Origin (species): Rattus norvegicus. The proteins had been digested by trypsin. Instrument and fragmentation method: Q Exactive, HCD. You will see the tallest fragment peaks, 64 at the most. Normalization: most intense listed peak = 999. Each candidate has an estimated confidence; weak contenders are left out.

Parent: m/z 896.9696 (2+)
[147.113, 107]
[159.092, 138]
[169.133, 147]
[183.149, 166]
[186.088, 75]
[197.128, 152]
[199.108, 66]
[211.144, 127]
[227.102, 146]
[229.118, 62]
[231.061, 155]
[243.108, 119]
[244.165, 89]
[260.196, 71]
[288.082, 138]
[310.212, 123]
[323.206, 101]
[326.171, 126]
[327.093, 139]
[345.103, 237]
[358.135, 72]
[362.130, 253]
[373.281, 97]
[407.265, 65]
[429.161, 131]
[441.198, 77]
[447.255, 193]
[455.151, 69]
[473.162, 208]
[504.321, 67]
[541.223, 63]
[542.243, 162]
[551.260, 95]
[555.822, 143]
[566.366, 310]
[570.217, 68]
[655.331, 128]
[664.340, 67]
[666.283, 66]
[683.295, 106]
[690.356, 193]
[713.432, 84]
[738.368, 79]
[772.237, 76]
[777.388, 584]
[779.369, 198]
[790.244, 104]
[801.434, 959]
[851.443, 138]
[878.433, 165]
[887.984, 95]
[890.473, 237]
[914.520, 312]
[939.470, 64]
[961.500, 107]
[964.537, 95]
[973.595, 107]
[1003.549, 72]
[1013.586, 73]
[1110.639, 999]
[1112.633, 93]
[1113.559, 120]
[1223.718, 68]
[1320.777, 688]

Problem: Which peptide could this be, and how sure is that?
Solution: DDGGQPLPVLPSEDLLK
Probability correct: 99%

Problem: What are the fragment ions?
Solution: 147.113 -> y_1 +K, 260.196 -> y_2 +L, 373.281 -> y_3 +L, 801.434 -> y_7, 914.520 -> y_8 +L, 1013.586 -> y_9 +V, 1110.639 -> y_10 +P, 555.822 -> y_10++, 1223.718 -> y_11 +L, 1320.777 -> y_12 +P, 231.061 -> b_2 +DD, 288.082 -> b_3 +G, 345.103 -> b_4 +G, 473.162 -> b_5 +Q, 570.217 -> b_6 +P, 683.295 -> b_7 +L, 327.093 -> b_4-H2O, 455.151 -> b_5-H2O, 169.133 -> internal PV-CO, 183.149 -> internal PL-CO, 186.088 -> internal GQ, 197.128 -> internal PV, 211.144 -> internal PL, 229.118 -> internal DL, 243.108 -> internal GGQ, 310.212 -> internal LPV, 358.135 -> internal DGGQ, 407.265 -> internal PLPV, 429.161 -> internal PSED, 542.243 -> internal PSEDL, 655.331 -> internal PSEDLL

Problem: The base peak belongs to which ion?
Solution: The peak at m/z 1110.639 comes from y_10, that is, the last 10 residues (PVLPSEDLLK), charge 1+.

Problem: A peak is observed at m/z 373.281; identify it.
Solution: Assignment for m/z 373.281: y_3, i.e. the last 3 residues (LLK), charge 1+.

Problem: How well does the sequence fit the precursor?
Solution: The computed m/z is 896.9700; the error is therefore -0.4 ppm.